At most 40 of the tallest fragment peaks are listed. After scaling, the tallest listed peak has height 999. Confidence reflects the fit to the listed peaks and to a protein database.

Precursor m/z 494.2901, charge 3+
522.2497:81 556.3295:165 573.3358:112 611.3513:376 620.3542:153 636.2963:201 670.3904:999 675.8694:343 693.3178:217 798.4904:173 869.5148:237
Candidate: IQQELAKPGVLER [99%]
PTMs: none | Mass error: +5.1 ppm | Residues the ladder does not order: I1-Q2, E4-L5, G9-R13
Fragment ions:
522.2497 81 unassigned
556.3295 165 y10++
573.3358 112 y5
611.3513 376 y11-H2O++
620.3542 153 y11++
636.2963 201 unassigned
670.3904 999 y6
675.8694 343 y12-NH3++
693.3178 217 unassigned
798.4904 173 y7
869.5148 237 y8

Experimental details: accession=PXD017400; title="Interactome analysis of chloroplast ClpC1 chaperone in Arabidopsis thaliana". Sample from Arabidopsis thaliana. Recorded for this sample: material: rosette leaf, StrepTactin affinity eluate. Protease: trypsin. MS instrument: Q Exactive.